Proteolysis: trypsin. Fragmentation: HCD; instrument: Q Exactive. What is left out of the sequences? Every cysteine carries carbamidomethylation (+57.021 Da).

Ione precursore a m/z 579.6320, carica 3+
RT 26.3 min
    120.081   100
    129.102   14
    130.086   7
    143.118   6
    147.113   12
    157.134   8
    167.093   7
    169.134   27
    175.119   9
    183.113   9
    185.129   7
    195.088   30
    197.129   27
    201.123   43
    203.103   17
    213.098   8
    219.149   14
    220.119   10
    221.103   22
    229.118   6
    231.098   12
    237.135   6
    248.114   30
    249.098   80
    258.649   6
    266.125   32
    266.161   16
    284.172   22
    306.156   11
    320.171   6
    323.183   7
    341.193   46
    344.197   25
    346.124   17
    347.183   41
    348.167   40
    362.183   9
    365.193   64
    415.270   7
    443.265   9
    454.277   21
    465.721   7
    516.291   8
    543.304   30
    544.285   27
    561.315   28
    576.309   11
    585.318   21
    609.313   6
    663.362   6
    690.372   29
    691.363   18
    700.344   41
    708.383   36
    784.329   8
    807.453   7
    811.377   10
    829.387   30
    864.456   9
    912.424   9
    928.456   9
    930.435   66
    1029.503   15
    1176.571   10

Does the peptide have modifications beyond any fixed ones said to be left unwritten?
No modification to report.

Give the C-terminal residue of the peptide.
That is lysine (K).

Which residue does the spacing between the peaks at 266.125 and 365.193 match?
Peak-to-peak difference 99.068; matches valine (V), residue mass 99.068.

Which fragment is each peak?
120.08 is Imm-F; 129.10 is y1-H2O; 130.09 is y1-NH3; 147.11 is y1; 167.09 is int. GH-CO; 169.13 is int. VP-CO; 183.11 is int. VT-H2O; 195.09 is int. GH; 197.13 is int. VP; 201.12 is int. VT; 203.10 is int. TE-CO; 231.10 is int. TE; 237.14 is int. HV; 248.11 is b2-H2O; 249.10 is b2-NH3; 266.13 is b2; 266.16 is y2-H2O; 284.17 is y2; 323.18 is y3-H2O; 341.19 is y3; 344.20 is int. PVF; 346.12 is int. TED; 347.18 is b3-H2O; 348.17 is b3-NH3; 365.19 is b3; 443.27 is int. VPVF; 454.28 is y4; 465.72 is y8 2+; 543.30 is b5-H2O; 544.29 is b5-NH3; 561.32 is b5; 585.32 is y5; 690.37 is b6-H2O; 700.34 is y6; 708.38 is b6; 807.45 is b7; 811.38 is y7-H2O; 829.39 is y7; 912.42 is y8-H2O; 930.44 is y8; 1029.50 is y9; 1176.57 is y10

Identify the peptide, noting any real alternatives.
#1 QHVPVFVTEDMIGHK	near certain

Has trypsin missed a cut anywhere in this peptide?
There are none.